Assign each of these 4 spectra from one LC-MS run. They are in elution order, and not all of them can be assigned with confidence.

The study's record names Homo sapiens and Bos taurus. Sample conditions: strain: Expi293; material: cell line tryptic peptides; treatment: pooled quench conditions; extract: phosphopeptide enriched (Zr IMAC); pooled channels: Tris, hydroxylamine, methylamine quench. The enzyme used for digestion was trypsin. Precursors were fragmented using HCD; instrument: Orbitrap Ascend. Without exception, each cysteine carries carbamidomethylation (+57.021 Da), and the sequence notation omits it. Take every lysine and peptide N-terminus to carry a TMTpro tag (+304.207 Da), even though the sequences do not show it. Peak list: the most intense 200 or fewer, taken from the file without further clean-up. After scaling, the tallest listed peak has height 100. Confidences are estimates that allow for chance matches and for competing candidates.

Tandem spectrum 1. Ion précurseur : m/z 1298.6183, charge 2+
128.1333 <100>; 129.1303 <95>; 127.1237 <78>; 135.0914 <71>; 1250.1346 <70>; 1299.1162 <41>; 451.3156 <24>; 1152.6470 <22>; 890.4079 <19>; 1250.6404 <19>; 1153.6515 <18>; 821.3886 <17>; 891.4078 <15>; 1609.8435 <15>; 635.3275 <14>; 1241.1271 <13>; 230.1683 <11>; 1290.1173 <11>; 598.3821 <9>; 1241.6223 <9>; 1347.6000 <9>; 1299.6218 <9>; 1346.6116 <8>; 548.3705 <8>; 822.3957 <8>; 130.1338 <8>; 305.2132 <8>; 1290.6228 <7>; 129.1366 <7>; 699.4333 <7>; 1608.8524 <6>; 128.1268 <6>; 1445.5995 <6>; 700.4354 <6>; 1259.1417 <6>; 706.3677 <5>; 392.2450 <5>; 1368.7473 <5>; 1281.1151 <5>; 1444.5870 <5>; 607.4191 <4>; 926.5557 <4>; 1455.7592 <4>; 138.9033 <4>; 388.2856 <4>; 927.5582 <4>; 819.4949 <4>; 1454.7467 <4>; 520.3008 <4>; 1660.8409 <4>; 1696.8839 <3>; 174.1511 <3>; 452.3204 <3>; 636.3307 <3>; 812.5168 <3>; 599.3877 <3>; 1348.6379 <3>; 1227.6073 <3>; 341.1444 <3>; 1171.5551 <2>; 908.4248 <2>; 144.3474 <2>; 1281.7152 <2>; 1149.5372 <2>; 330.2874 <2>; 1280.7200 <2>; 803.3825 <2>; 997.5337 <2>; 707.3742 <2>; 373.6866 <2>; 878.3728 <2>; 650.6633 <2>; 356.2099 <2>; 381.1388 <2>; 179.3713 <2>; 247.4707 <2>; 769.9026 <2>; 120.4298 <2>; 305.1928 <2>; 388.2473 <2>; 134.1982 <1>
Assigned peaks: y1 +K 451.3156, y2 +F 598.3821, y3 +T 699.4333, y4 +L 812.5168, y5 +N 926.5557, y7 +PE 1152.6470, y9 +GA 1280.7200, y11 +SS 1454.7467, y13 +PG 1608.8524, b1 +S 392.2450, b2 +Q 520.3008, b3 +D 635.3275, b4 +A 706.3677, b5 +D 821.3886, b12 1444.5870, b5-18 803.3825, b6-98 890.4079, b12-98 1346.6116, p-17^2 1290.1173, int PEN 341.1444, intact tag 305.2132, tag reporter 127.1237, tag reporter 128.1268, tag reporter 128.1333, tag reporter 129.1303, tag reporter 129.1366, tag reporter 130.1338, y1 13C 452.3204, y2 13C 599.3877, b3 13C 636.3307, y3 13C 700.4354, b4 13C 707.3742, b5 13C 822.3957, b6-98 13C 891.4078, y5 13C 927.5582, y7 13C 1153.6515, y9 13C 1281.7152, p-17^2 13C 1290.6228, b12 13C 1445.5995, y11 13C 1455.7592
Assignment: SQDADS[+79.9663]PGSSGAPENLTFK
Chance of being right: 0.50
Alternative assignments: SQDADSPGSS[+79.9663]GAPENLTFK 0.40; SQDADSPGS[+79.9663]SGAPENLTFK 0.05
Same sequence; the site is what is uncertain.

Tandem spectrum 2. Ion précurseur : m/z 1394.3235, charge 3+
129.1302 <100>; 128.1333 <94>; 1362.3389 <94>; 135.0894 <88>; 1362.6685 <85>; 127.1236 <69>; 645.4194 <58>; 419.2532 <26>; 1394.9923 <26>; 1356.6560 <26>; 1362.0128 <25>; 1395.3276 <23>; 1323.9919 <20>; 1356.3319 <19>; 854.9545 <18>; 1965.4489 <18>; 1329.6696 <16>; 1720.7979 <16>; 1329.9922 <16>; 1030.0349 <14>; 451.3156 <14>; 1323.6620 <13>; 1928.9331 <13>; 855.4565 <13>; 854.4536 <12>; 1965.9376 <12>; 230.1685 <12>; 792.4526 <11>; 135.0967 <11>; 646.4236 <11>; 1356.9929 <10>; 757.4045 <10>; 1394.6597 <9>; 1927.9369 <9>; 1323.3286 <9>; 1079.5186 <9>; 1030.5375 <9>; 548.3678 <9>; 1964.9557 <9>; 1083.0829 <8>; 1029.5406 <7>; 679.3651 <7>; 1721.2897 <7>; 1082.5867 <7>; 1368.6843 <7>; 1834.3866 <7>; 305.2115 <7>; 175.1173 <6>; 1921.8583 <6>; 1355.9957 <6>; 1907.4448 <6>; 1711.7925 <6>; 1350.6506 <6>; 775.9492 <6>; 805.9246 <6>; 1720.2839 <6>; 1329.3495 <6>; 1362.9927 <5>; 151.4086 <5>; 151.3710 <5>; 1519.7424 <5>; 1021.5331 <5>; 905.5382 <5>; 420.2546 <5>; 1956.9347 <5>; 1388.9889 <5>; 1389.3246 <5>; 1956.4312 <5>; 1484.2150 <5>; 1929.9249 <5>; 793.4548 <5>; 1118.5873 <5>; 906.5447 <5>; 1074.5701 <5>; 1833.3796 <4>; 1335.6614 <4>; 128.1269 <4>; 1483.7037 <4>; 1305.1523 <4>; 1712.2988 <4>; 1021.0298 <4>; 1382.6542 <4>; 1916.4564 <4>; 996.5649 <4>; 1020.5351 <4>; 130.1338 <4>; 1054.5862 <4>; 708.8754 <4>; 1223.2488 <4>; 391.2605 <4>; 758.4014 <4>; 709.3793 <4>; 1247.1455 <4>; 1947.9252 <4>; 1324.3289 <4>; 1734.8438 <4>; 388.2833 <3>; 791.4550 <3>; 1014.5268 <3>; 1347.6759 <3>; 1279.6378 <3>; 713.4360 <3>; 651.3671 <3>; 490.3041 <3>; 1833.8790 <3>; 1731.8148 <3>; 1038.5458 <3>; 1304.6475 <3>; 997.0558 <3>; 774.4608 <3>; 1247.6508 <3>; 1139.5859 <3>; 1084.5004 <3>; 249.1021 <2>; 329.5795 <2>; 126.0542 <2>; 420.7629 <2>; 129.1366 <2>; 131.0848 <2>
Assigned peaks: y1 +R 175.1173, y6 713.4360, y13^2 708.8754, y14^2 +P 757.4045, y15^2 +P 805.9246, y16^2 +P 854.4536, b5 791.4550, b8 +SFN 1139.5859, b14 1731.8148, y20-98^2 1029.5406, b16-98 1927.9369, a3 548.3678, intact tag 305.2115, tag reporter 127.1236, tag reporter 128.1269, tag reporter 128.1333, tag reporter 129.1302, tag reporter 129.1366, tag reporter 130.1338, y13^2 13C 709.3793, y16^2 13C 854.9545, y16^2 13C2 855.4565, y20-98^2 13C 1030.0349, y20-98^2 13C2 1030.5375, b16-98 13C 1928.9331, b16-98 13C2 1929.9249
Assignment: TLGSQSFNTSDSAMLT[+79.9663]PPSS[+79.9663]PPPPPPPGEEPATLRR
Chance of being right: 0.45
Alternative assignments: TLGSQSFNTSDSAMLT[+79.9663]PPS[+79.9663]SPPPPPPPGEEPATLRR 0.10; TLGSQSFNTS[+79.9663]DSAMLTPPSS[+79.9663]PPPPPPPGEEPATLRR 0.10; TLGSQSFNTSDS[+79.9663]AMLTPPSS[+79.9663]PPPPPPPGEEPATLRR 0.05
Same sequence; the site is what is uncertain.

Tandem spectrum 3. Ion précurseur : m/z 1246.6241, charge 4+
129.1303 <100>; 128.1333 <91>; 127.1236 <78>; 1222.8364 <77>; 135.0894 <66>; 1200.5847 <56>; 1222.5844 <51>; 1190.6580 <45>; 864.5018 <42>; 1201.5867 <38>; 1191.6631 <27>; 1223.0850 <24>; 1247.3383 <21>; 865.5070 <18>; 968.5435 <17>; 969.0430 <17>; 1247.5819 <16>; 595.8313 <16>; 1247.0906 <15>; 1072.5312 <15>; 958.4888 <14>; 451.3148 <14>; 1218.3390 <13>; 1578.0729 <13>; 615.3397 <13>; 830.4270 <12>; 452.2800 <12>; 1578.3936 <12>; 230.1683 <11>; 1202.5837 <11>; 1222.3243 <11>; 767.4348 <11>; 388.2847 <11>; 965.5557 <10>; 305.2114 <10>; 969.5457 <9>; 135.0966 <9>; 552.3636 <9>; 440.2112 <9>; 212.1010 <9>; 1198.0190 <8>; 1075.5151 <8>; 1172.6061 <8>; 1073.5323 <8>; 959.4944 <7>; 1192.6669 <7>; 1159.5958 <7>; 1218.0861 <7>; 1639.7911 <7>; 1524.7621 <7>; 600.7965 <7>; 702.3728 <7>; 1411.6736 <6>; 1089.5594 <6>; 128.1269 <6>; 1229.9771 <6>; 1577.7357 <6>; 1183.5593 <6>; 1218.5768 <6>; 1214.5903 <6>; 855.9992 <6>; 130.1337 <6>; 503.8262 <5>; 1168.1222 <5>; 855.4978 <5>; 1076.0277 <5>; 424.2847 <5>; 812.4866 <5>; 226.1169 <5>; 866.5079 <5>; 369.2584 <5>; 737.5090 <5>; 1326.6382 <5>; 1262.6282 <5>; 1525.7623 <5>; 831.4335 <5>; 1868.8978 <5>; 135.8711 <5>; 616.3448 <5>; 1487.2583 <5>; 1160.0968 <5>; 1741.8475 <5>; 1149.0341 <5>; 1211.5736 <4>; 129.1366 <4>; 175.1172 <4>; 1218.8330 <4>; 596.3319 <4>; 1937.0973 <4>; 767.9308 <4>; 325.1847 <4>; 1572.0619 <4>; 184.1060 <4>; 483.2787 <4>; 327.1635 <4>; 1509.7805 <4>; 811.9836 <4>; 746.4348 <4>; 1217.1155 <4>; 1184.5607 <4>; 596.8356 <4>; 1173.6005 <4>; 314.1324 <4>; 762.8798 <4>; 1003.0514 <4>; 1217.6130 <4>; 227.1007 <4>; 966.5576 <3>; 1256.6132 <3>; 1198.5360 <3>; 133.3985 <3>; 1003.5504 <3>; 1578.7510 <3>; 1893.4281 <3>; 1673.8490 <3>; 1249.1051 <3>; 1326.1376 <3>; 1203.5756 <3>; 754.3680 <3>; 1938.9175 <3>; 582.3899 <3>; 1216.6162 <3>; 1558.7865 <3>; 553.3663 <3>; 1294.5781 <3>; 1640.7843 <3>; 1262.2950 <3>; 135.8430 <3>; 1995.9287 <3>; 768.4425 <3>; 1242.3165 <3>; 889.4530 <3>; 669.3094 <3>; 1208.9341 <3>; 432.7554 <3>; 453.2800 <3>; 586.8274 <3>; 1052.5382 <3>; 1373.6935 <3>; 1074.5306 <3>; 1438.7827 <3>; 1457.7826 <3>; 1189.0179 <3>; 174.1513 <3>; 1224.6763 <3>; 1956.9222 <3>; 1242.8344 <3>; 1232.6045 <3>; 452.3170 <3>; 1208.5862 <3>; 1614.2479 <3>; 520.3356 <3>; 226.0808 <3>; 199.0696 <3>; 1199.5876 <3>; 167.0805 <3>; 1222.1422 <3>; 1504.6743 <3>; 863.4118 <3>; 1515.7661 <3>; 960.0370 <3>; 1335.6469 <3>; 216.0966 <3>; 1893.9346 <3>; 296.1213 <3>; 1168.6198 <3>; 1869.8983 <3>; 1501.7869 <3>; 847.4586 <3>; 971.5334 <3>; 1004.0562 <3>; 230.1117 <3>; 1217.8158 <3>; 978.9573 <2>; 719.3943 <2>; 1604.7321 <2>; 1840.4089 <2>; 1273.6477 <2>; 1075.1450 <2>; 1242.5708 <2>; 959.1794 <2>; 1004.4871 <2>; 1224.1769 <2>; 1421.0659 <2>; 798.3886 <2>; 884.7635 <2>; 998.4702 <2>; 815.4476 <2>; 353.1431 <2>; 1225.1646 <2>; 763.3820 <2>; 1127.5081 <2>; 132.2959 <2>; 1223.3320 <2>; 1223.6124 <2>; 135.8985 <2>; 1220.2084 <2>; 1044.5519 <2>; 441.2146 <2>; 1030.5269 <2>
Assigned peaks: y1 +K 451.3148, y2 +T 552.3636, y5 +PSQ 864.5018, y5^2 432.7554, y6 +T 965.5557, y6^2 483.2787, y8 +PQ 1190.6580, y8^2 595.8313, y9^2 +K 811.9836, y10^2 +S 855.4978, y12^2 +PE 968.5435, y15^2 +SQS[+79.9663] 1159.5958, y16^2 +N 1216.6162, b1 +F 452.2800, b2 +Y 615.3397, b3 +S 702.3728, b4 +Q 830.4270, b5 +Q 958.4888, b6 +N 1072.5312, b7 +Q 1200.5847, b9 +PN 1411.6736, b10 +L 1524.7621, b11 +D 1639.7911, b13 +TQ 1868.8978, y8-18^2 586.8274, y12-17^2 960.0370, y13-98^2 1003.0514, y17-98^2 1224.1769, b7-17 1183.5593, b14-17 1938.9175, b15-17 1995.9287, a1 424.2847, int PN-28 184.1060, int PN 212.1010, int SQ 216.0966, int QP 226.1169, int PE 227.1007, int TQ 230.1117, int PES-18 296.1213, int PES 314.1324, int PNL 325.1847, int PQT 327.1635, int PNLD 440.2112, int SK 520.3356, int PESK 746.4348, int PESKPQ 971.5334, intact tag 305.2114, tag reporter 127.1236, tag reporter 128.1269, tag reporter 128.1333, tag reporter 129.1303, tag reporter 129.1366, tag reporter 130.1337, int PNLD 13C 441.2146, y1 13C 452.3170, b1 13C 453.2800, y2 13C 553.3663, y8^2 13C 596.3319, y8^2 13C2 596.8356, b2 13C 616.3448, y9^2 13C 812.4866, b4 13C 831.4335, y10^2 13C 855.9992, y5 13C 865.5070, y5 13C2 866.5079, b5 13C 959.4944, y6 13C 966.5576, y12^2 13C 969.0430, y12^2 13C2 969.5457, y13-98^2 13C 1003.5504, y13-98^2 13C2 1004.0562, b6 13C 1073.5323, b6 13C2 1074.5306, y15^2 13C 1160.0968, b7-17 13C 1184.5607, y8 13C 1191.6631, y8 13C2 1192.6669, b7 13C 1201.5867, b7 13C2 1202.5837, y16^2 13C 1217.1155, y16^2 13C2 1217.6130, y17-98^2 13C 1224.6763, b10 13C 1525.7623, b11 13C 1640.7843, b13 13C 1869.8983
Assignment: FYSQQNQPNLDTQSGPESLLNSQS[+79.9663]PESKPQTPSQTK
Chance of being right: 0.95
Order taken from the database: P8-N9, T12-Q13, S14-L20, S22-S24, P25-E26, P29-Q30, P32-Q34

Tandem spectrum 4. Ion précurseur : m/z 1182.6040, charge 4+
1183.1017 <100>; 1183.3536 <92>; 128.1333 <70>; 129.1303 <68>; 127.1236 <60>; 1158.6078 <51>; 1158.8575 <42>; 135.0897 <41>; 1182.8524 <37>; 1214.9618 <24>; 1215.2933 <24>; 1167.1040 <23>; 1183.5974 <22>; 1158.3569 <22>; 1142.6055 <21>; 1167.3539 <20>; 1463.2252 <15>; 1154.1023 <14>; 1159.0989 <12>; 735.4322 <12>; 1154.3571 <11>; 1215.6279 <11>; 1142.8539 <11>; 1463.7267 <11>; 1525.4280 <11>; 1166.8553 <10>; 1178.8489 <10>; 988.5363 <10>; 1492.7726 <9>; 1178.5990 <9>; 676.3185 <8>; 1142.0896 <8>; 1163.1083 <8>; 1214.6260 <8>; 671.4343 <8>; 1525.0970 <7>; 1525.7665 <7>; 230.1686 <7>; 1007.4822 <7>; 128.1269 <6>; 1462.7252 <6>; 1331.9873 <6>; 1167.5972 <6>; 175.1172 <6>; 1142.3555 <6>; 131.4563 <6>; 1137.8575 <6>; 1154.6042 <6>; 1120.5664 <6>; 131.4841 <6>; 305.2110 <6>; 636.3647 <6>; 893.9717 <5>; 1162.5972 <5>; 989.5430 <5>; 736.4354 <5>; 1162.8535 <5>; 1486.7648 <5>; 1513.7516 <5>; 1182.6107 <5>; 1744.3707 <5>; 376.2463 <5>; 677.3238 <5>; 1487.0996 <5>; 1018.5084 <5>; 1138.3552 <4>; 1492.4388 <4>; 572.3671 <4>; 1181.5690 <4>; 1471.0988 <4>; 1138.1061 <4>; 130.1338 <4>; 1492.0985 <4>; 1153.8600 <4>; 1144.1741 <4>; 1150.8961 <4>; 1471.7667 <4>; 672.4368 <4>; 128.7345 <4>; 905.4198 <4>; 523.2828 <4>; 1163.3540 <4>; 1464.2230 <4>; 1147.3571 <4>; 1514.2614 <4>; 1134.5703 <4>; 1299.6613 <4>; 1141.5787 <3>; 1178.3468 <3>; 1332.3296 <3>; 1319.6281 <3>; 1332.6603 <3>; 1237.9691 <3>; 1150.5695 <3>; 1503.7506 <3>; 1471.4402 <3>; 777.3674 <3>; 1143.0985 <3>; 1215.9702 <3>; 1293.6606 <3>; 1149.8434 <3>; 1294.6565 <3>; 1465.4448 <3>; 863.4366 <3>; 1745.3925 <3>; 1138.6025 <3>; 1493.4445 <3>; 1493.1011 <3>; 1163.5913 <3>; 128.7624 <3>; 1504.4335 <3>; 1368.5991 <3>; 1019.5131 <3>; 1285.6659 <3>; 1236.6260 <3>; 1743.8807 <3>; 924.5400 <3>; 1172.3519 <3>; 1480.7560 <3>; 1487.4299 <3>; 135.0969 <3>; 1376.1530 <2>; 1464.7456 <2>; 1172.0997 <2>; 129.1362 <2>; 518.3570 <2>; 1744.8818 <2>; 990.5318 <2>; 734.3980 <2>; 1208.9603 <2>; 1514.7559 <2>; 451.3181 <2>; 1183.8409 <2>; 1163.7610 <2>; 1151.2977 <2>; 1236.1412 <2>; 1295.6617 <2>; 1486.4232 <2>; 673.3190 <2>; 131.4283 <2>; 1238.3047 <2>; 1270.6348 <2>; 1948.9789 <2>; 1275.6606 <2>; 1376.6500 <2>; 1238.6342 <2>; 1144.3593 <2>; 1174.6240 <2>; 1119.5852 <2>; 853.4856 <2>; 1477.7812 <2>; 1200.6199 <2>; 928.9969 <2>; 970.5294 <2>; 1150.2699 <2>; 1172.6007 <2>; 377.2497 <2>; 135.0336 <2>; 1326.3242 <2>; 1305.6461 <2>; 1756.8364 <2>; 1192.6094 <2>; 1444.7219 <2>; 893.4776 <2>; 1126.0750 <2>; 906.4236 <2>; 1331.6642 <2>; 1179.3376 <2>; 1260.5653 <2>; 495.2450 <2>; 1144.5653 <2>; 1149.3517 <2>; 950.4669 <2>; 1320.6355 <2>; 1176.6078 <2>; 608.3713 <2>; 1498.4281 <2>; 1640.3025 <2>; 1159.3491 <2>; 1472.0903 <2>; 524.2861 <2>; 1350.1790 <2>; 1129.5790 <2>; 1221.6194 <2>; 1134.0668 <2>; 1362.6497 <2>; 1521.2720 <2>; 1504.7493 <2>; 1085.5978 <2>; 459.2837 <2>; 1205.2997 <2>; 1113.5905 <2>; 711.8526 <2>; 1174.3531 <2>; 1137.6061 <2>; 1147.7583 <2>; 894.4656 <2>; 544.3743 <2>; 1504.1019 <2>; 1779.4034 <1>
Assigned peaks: y1 +R 175.1172, y6 676.3185, y7 +T 777.3674, y8 +Q 905.4198, y9 +L 1018.5084, y17^2 1141.5787, y23^2 1462.7252, y27^3 1214.6260, y30^3 +PSS[+79.9663] 1331.6642, b1 +A 376.2463, b2 +M[+15.9949] 523.2828, b3 +I 636.3647, b4 +V 735.4322, b15^2 1129.5790, b2-64 459.2837, b3-64 572.3671, b4-64 671.4343, b7-98 988.5363, b8-98 1085.5978, b11-98^2 853.4856, b11-18^2 893.4776, b15-18^2 1120.5664, b17-98^2 1174.6240, a3 608.3713, p-17^4 1178.3468, intact tag 305.2110, tag reporter 127.1236, tag reporter 128.1269, tag reporter 128.1333, tag reporter 129.1303, tag reporter 129.1362, tag reporter 130.1338, b1 13C 377.2497, b2 13C 524.2861, b4-64 13C 672.4368, y6 13C 677.3238, b4 13C 736.4354, y8 13C 906.4236, b7-98 13C 989.5430, y9 13C 1019.5131, y17^2 13C 1142.0896, p-17^4 13C 1178.5990, p-17^4 13C2 1178.8489, y27^3 13C 1214.9618, y27^3 13C2 1215.2933, y27^3 13C3 1215.6279, y30^3 13C 1331.9873, y30^3 13C2 1332.3296, y30^3 13C3 1332.6603, y23^2 13C 1463.2252, y23^2 13C2 1463.7267, y23^2 13C3 1464.2230
Assignment: AM[+15.9949]IVPSS[+79.9663]PSKTPEEVSTPAEEEKLYLQTPTSSER
Chance of being right: 0.60
Alternative assignments: AM[+15.9949]IVPS[+79.9663]SPSKTPEEVSTPAEEEKLYLQTPTSSER 0.20
Same sequence; the site is what is uncertain.